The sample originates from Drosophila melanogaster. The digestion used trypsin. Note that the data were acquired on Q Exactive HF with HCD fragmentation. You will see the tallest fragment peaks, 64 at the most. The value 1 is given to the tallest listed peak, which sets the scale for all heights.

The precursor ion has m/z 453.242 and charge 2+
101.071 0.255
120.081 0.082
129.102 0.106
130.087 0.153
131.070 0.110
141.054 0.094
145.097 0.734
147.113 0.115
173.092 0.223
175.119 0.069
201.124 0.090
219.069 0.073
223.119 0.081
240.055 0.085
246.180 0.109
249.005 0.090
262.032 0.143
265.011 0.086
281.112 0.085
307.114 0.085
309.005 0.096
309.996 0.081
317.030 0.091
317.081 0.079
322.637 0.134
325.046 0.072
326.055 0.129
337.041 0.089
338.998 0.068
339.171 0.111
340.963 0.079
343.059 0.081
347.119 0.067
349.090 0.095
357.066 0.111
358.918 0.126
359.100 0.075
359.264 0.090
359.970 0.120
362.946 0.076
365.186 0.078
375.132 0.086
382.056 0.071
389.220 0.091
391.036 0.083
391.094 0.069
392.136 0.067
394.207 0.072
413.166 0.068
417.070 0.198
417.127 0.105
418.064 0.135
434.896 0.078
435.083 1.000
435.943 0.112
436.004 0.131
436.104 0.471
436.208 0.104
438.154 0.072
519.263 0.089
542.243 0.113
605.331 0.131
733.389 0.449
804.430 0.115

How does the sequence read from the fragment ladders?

The precursor at m/z 453.242, charge 2+, has a neutral mass of 904.469 Da.

The y ladder begins at 19.018 (water plus a proton) and is read from the C-terminus:
y1 147.113: +128.095 = K
y2 246.180: +99.067 = V
y3 359.264: +113.084 = L/I
y5 605.331: +246.067 = maybe D + M; order not shown
y6 733.389: +128.058 = Q
y7 804.430: +71.041 = A
Beyond the last y ion, up to the whole peptide (MH+): 101.05 = T

Together the steps give TAQ{246.067}LVK, with each open stretch written as its mass. L stands for leucine or isoleucine, which have the same mass.

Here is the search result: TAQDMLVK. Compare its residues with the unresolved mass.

- DM: calculated 246.067, observed 246.067
The peptide's calculated mass is 904.469 Da.

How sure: secure
Peak labels: 147.113 [y1] | 246.180 [y2] | 359.264 [y3] | 605.331 [y5] | 733.389 [y6] | 804.430 [y7] | 173.092 [b2] | 129.102 [y1-H2O] | 130.087 [y1-NH3] | 394.207 [y7-NH3 2+] | 145.097 [a2] | 375.132 [internal-QDM] | 101.071 [immonium Q]